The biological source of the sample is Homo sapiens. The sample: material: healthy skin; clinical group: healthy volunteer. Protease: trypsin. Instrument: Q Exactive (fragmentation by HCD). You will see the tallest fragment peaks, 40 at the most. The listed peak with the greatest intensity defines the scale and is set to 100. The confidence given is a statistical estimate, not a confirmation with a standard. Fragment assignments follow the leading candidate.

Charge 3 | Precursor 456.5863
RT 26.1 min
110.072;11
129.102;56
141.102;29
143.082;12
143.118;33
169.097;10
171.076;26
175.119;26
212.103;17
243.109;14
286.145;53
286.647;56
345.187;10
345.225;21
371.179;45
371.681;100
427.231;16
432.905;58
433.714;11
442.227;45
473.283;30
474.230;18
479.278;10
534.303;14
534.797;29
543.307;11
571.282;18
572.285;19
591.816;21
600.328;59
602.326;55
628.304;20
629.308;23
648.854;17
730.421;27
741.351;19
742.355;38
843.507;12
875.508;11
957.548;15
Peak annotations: y10++ (600.328); y11+++ (432.905); y5 (602.326); y4 (473.283); y9-NH3++ (534.797); a2 (141.102); y6 (730.421); y1 (175.119); y10-NH3++ (591.816); y3 (345.225); y11++ (648.854); y8 (957.548); y9-H2O++ (534.303); y7 (843.507); y9++ (543.307); b2 (169.097); y8++ (479.278)
Proposed peptides:
1. APNQNLKEQGLR (near certain, 99%)
Modifications: none
Precursor mass error: +3.9 ppm
Explained intensity: 40%
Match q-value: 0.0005
Protein's organism: Homo sapiens
Observed mass: 1366.737 Da
Cleavage: one end was not made by the enzyme
Order taken from the database: G10-L11